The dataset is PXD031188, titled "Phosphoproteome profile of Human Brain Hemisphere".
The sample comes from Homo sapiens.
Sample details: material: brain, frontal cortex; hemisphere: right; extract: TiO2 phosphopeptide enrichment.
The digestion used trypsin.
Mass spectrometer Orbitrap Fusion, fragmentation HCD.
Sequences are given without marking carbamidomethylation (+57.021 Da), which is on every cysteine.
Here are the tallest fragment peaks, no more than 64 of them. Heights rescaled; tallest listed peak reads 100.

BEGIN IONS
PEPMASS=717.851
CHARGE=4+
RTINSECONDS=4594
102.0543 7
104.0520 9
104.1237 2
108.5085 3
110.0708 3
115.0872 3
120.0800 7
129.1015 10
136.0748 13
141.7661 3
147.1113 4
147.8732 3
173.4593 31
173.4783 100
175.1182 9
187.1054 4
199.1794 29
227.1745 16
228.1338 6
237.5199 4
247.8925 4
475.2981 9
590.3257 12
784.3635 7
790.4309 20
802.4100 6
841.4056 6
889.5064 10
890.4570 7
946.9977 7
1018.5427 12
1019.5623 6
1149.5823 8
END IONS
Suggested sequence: LILNYSPRDEEEEMMEVSLDATKR
How sure: good, 90%
Modified residues: none
Share of listed intensity explained: 40%
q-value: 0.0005
Protein: Tenascin-R (TNR, Q92752)
Location: 804-827
Order not shown by the fragments: L3-M14, S18-L19, A21-K23
Fragment matches:
175.1182	y1
475.2981	y4
590.3257	y5
790.4309	y7
889.5064	y8
1018.5427	y9
1149.5823	y10
227.1745	b2
199.1794	a2
102.0543	immonium E
104.0520	immonium M
136.0748	immonium Y